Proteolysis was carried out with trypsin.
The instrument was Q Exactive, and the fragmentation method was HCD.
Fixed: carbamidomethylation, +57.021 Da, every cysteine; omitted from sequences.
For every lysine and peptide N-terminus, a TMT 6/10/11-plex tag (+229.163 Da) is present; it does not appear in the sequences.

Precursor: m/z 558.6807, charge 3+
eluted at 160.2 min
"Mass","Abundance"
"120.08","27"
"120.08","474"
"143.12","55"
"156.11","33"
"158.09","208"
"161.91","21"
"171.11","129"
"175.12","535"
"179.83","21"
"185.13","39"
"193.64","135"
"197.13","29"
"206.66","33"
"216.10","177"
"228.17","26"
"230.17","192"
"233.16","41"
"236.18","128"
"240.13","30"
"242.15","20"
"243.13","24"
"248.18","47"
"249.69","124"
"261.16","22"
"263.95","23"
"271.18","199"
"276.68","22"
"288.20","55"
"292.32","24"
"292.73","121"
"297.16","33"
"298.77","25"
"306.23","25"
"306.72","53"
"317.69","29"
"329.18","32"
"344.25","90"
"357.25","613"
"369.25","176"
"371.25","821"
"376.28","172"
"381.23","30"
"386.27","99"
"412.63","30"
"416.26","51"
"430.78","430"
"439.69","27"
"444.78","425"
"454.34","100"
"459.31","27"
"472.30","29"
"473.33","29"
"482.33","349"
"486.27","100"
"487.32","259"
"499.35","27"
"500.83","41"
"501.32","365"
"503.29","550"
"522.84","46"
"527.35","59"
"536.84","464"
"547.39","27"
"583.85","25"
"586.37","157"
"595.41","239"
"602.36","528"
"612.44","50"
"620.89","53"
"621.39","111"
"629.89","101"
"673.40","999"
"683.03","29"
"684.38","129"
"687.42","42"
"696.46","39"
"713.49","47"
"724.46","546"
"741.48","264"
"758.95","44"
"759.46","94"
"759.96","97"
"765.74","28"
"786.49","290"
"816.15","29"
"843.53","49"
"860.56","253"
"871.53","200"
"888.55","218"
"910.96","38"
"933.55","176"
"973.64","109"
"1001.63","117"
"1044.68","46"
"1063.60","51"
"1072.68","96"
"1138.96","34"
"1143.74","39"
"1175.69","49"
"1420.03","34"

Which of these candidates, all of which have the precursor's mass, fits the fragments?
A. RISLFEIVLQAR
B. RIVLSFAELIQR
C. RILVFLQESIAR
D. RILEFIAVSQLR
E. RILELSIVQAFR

Option: D; peptide: RILEFIAVSQLR.

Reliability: 99%
Interpreted peaks: F immonium 120.08, AV-CO internal 143.12, y(1)-NH3 158.09, AV internal 171.11, y(1) 175.12, IA internal 185.13, b(1)^2+ 193.64, SQ internal 216.10, tag ion 230.17, FI-CO internal 233.16, QL internal 242.15, LE internal 243.13, FI internal 261.16, y(2)-NH3 271.18, y(2) 288.20, b(3)^2+ 306.72, SQL internal 329.18, b(4)^2+ 371.25, b(1) 386.27, y(3) 416.26, b(5)^2+ 444.78, b(2)-NH3 482.33, y(4)-NH3 486.27, b(2) 499.35, b(6)^2+ 501.32, y(4) 503.29, b(7)^2+ 536.84, b(8)^2+ 586.37, b(3)-NH3 595.41, y(5) 602.36, b(3) 612.44, b(9)-H2O^2+ 620.89, b(9)^2+ 629.89, y(6) 673.40, a(4) 713.49, b(4)-NH3 724.46, b(4) 741.48, y(7) 786.49, a(5) 860.56, b(5)-NH3 871.53, b(5) 888.55, y(8) 933.55, a(6) 973.64, b(6) 1001.63, a(7) 1044.68, b(7) 1072.68, y(10) 1175.69